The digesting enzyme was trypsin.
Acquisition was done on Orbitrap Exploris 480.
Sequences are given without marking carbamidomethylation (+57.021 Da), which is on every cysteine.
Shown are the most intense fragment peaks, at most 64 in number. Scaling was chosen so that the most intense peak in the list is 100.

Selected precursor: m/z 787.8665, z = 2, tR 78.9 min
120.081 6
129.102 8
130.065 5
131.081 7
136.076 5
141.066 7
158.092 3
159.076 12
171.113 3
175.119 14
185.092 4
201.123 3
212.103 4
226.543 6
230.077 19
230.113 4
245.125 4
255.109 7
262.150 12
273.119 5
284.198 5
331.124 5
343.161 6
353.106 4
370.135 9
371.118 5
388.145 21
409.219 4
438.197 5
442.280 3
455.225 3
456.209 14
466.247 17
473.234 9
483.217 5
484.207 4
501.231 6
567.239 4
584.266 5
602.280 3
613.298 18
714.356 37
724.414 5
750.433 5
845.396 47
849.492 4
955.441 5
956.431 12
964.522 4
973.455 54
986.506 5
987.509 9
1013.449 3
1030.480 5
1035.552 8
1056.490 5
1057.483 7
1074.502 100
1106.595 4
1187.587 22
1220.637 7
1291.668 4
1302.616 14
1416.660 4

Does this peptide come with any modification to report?
Nope.

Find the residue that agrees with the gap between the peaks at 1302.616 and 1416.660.
A difference of 114.044 is observed; it matches asparagine (N), residue mass 114.043.

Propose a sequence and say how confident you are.
GTNDLTQMTFGFSR (confident)

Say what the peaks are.
1074.50 [y9], 973.46 [y8], 845.40 [y7], 714.36 [y6], 1187.59 [y10], 388.15 [b4], 230.08 [internal ND], 1302.62 [y11], 175.12 [y1], 159.08 [b2], 262.15 [y2], 956.43 [y8-17], 370.14 [b4-18], 473.23 [a5], 141.07 [b2-18], 131.08 [a2], 1057.48 [y9-17], 255.11 [b3-18], 343.16 [internal NDL], 120.08 [imm. F], 501.23 [b5], 955.44 [y8-18], 1056.49 [y9-18], 371.12 [b4-17], 331.12 [internal TND], 273.12 [b3], 483.22 [b5-18], 584.27 [b6-18], 212.10 [internal TQ-18], 1416.66 [y12], 484.21 [b5-17], 245.13 [a3], 230.11 [internal TQ], 409.22 [y3], 602.28 [b6], 158.09 [y1-17]